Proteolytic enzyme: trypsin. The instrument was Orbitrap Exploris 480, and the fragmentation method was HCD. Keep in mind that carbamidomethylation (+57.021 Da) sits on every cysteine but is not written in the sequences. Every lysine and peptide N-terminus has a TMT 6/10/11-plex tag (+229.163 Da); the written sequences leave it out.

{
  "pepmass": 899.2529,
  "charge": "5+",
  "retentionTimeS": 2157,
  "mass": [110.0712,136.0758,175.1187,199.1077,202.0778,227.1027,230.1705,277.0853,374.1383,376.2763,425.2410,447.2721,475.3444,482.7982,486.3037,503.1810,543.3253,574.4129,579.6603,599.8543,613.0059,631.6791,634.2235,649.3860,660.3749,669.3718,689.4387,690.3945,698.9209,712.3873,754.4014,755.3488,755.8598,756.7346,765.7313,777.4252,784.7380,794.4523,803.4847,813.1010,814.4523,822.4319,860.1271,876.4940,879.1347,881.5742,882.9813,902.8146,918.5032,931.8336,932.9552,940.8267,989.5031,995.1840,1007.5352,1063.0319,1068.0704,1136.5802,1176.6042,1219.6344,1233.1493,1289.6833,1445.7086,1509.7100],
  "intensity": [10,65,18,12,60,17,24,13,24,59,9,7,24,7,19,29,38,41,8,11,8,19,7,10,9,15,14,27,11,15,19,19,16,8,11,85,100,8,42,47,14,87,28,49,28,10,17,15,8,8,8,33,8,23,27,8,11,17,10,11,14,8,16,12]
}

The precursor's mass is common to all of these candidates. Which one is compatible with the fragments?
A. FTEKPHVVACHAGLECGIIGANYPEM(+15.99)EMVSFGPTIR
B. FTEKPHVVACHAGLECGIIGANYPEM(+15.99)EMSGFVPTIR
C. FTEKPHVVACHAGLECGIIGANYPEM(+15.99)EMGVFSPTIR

Answer: A
Matched b and y ions by option: 31 for A, 29 for B and 29 for C.

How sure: 0.99
Fragment assignments:
| m/z | ion |
|---|---|
| 110.0712 | imm(H) |
| 136.0758 | imm(Y) |
| 175.1187 | y1 |
| 199.1077 | int. PT |
| 227.1027 | int. PE |
| 230.1705 | whole tag |
| 277.0853 | int. EM(+15.99) |
| 374.1383 | int. PEM(+15.99) |
| 482.7982 | b4^2+ |
| 486.3037 | y4 |
| 503.1810 | int. PEM(+15.99)E |
| 543.3253 | y5 |
| 599.8543 | b6^2+ |
| 631.6791 | b13^3+ |
| 634.2235 | int. PEM(+15.99)EM |
| 649.3860 | b7^2+ |
| 669.3718 | b14^3+ |
| 690.3945 | y6 |
| 698.9209 | b8^2+ |
| 712.3873 | b15^3+ |
| 765.7313 | b16^3+ |
| 777.4252 | y7 |
| 784.7380 | b17^3+ |
| 814.4523 | b10^2+ |
| 822.4319 | b18^3+ |
| 860.1271 | b19^3+ |
| 876.4940 | y8 |
| 879.1347 | b20^3+ |
| 882.9813 | b11^2+ |
| 902.8146 | b21^3+ |
| 918.5032 | b12^2+ |
| 940.8267 | b22^3+ |
| 995.1840 | b23^3+ |
| 1007.5352 | y9 |
| 1068.0704 | b15^2+ |
| 1136.5802 | y10 |
| 1176.6042 | b17^2+ |
| 1233.1493 | b18^2+ |
| 1289.6833 | b19^2+ |
| 1445.7086 | y13-CH4SO |
| 1509.7100 | y13 |